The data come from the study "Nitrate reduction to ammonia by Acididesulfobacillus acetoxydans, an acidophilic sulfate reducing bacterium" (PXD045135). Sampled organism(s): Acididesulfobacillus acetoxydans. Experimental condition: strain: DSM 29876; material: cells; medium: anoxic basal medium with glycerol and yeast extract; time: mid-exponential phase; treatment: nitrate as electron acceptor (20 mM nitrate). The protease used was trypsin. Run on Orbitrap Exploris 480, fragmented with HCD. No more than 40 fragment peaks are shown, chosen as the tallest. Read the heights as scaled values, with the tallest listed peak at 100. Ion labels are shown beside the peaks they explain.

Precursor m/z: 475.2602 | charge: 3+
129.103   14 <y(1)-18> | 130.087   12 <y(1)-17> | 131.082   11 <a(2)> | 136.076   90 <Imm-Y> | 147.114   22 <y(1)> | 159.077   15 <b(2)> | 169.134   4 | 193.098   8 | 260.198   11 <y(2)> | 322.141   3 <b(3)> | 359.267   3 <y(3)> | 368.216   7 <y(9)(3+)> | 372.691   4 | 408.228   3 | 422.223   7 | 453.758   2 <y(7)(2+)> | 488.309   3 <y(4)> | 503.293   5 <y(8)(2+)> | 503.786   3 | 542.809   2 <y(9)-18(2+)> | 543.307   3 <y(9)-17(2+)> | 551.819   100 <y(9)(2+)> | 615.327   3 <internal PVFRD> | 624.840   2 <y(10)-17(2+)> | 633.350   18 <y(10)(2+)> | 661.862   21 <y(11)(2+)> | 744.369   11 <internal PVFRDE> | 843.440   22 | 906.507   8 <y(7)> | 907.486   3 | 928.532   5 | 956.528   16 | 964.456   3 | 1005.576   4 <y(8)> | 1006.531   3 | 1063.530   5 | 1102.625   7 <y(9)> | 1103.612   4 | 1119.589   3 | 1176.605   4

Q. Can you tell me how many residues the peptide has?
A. Number of residues: 12.

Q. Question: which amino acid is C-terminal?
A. K, lysine.

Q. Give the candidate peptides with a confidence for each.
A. TGYPVFRDEVLK
Confidence: 0.99
Not ruled out: -